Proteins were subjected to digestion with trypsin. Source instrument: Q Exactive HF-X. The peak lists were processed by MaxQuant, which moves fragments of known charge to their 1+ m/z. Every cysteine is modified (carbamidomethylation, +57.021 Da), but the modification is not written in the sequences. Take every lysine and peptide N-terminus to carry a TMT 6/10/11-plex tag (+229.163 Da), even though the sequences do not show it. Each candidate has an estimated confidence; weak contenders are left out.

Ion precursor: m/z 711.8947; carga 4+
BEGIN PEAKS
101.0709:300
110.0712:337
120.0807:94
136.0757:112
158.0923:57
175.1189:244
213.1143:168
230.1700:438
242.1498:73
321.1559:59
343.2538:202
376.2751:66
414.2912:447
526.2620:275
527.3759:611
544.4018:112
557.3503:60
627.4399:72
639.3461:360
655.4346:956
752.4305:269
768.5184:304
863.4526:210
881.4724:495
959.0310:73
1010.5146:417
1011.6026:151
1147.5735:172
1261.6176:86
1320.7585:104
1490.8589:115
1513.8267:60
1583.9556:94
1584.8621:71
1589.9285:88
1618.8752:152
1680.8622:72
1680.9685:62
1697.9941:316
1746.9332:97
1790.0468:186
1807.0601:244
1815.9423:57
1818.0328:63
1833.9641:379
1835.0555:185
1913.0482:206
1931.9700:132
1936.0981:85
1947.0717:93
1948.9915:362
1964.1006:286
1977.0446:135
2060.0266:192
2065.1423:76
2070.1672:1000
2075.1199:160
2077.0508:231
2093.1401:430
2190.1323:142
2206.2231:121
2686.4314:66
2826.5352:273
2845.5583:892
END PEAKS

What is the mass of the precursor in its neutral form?
Mass (neutral) 2843.550 Da, computed as (m/z − 1.00728) × 4.

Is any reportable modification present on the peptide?
Modifications to report: none.

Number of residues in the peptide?
20 residues in total.

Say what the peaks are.
175.1189 [y1 +R]; 526.2620 [y4 +STY]; 639.3461 [y5 +I]; 752.4305 [y6 +I]; 881.4724 [y7 +E]; 1010.5146 [y8 +E]; 1147.5735 [y9 +H]; 1261.6176 [y10 +N]; 1618.8752 [y11 +K]; 1746.9332 [y12 +Q]; 1833.9641 [y13 +S]; 1948.9915 [y14 +D]; 2077.0508 [y15 +Q]; 2190.1323 [y16 +L]; 343.2538 [b1 +L]; 414.2912 [b2 +A]; 527.3759 [b3 +L]; 655.4346 [b4 +Q]; 768.5184 [b5 +L]; 1011.6026 [b7 +QD]; 1583.9556 [b10 +SQK]; 1697.9941 [b11 +N]; 1835.0555 [b12 +H]; 1964.1006 [b13 +E]; 2093.1401 [b14 +E]; 2206.2231 [b15 +I]; 158.0923 [y1-NH3]; 321.1559 [y2-NH3]; 1815.9423 [y13-H2O]; 1931.9700 [y14-NH3]; 2060.0266 [y15-NH3]; 1680.9685 [b11-NH3]; 1818.0328 [b12-NH3]; 1947.0717 [b13-NH3]; 2075.1199 [b14-H2O]; 627.4399 [a4]; 1807.0601 [a12]; 1936.0981 [a13]; 2065.1423 [a14]; 242.1498 [internal LQ]; 101.0709 [immonium Q]; 110.0712 [immonium H]; 136.0757 [immonium Y]; 230.1700 [whole tag]

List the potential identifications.
LALQLQDSQKNHEEIISTYR, 99%

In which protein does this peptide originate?
Ankyrin repeat domain-containing protein 35 (ANKRD35, Q8N283), residues 954 to 973.

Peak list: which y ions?
y1, y4, y5, y6, y7, y8, y9, y10, y11, y12, y13, y14, y15 and y16.

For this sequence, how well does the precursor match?
Computed m/z 711.8960, giving -1.8 ppm error.

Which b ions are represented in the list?
b1, b2, b3, b4, b5, b7, b10, b11, b12, b13, b14 and b15.